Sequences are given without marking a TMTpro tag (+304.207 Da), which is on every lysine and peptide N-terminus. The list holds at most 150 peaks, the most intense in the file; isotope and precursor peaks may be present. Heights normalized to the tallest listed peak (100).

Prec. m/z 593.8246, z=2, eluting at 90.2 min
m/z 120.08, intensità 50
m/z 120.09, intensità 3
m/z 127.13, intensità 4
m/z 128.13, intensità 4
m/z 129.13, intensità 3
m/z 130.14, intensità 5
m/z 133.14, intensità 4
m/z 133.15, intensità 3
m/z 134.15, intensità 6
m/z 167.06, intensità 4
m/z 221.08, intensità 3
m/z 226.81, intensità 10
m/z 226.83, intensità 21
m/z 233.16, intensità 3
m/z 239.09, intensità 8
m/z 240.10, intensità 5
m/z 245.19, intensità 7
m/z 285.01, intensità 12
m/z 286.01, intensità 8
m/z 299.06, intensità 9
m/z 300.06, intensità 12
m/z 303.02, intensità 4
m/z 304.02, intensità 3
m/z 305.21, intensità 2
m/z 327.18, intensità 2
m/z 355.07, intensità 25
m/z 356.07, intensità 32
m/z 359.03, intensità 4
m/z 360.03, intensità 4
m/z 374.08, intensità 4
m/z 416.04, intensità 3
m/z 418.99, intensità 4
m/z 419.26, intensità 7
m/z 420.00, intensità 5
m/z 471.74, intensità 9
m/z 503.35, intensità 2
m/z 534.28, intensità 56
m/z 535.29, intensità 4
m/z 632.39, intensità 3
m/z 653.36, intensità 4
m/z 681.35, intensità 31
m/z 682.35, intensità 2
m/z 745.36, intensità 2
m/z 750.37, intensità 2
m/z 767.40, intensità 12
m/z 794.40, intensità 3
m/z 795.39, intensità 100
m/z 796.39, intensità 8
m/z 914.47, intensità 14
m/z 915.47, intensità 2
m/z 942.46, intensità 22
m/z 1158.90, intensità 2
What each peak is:
- 120.08: immonium F
- 127.13: reporter
- 128.13: reporter
- 129.13: reporter
- 130.14: reporter
- 133.14: reporter
- 133.15: reporter
- 134.15: reporter
- 245.19: y(2)
- 305.21: whole tag
- 419.26: b(1)
- 534.28: b(2)
- 535.29: b(2) iso1
- 653.36: y(5)
- 681.35: b(3)
- 682.35: b(3) iso1
- 767.40: a(4)
- 795.39: b(4)
- 796.39: b(4) iso1
- 914.47: a(5)
- 915.47: a(5) iso1
- 942.46: b(5)
Likeliest peptide: NDFNFIL - 95%
Modified residues: only the fixed ones; Formula: C50[13C]7H84N10[15N]2O15; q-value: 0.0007; Source protein: ABC transporter substrate-binding protein (Bd1982, Q6MLM5); Location: 300-306; Protein's organism: Bdellovibrio bacteriovorus

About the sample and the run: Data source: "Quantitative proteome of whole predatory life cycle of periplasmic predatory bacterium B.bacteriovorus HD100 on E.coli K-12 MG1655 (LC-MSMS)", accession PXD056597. Sample origin: Bdellovibrio bacteriovorus HD100. Experimental condition: strain: HD100 and K-12 MG1655; material: cell pellet; genotype: wild type; medium: Ca/HEPES buffer. Proteolytic enzyme: trypsin. Spectra were acquired on Orbitrap Fusion Lumos.